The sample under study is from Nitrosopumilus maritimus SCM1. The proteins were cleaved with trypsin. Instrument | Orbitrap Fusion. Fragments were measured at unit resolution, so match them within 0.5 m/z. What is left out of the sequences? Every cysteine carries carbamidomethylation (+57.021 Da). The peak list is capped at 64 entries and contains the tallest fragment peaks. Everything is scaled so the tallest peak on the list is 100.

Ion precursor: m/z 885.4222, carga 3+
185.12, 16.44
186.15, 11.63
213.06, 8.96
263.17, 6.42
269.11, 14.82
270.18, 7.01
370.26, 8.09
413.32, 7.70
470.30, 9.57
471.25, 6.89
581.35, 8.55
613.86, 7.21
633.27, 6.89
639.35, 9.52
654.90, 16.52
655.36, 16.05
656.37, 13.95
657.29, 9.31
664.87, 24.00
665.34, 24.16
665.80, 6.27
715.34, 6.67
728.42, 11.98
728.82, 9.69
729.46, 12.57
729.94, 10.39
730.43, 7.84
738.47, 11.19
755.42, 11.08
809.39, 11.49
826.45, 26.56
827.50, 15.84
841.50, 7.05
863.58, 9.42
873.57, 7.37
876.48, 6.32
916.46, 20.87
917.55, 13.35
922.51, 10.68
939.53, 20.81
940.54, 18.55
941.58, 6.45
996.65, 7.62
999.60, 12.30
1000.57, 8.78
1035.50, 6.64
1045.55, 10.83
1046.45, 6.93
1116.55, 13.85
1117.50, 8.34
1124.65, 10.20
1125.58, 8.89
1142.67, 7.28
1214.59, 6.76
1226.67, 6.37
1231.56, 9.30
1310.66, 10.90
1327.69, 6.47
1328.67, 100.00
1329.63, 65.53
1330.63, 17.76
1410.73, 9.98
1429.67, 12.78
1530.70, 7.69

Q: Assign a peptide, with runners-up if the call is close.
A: {"SPSGNNVVAIGQTTPDAEGMFGTEFK": "99%"}

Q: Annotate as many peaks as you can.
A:
- b(2), 185.12
- b(10)^2, 470.30
- y(5), 581.35
- b(7)-NH3, 639.35
- b(14)-H2O^2, 654.90
- y(12)^2, 664.87
- y(13)^2, 715.34
- y(6), 728.42
- b(8)-NH3, 738.47
- b(8), 755.42
- b(9)-NH3, 809.39
- b(9), 826.45
- b(9) M+1, 827.50
- y(7)-H2O, 841.50
- y(8), 916.46
- y(8) M+1, 917.55
- b(10)-NH3, 922.51
- b(10), 939.53
- b(11), 996.65
- y(9), 1045.55
- y(9) M+1, 1046.45
- y(10), 1116.55
- y(10) M+1, 1117.50
- b(12), 1124.65
- b(12) M+1, 1125.58
- y(11)-NH3, 1214.59
- y(24)-H2O^2, 1226.67
- y(11), 1231.56
- y(12)-H2O, 1310.66
- y(12), 1328.67
- y(12) M+1, 1329.63
- y(13), 1429.67
- y(14), 1530.70

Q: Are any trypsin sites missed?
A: None present.

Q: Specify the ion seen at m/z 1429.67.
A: What appears at m/z 1429.67 is y(13), namely the last 13 residues (TPDAEGMFGTEFK), charge 1+.

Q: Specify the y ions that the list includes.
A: y5, y6, y8, y9, y10, y11, y12, y13 and y14.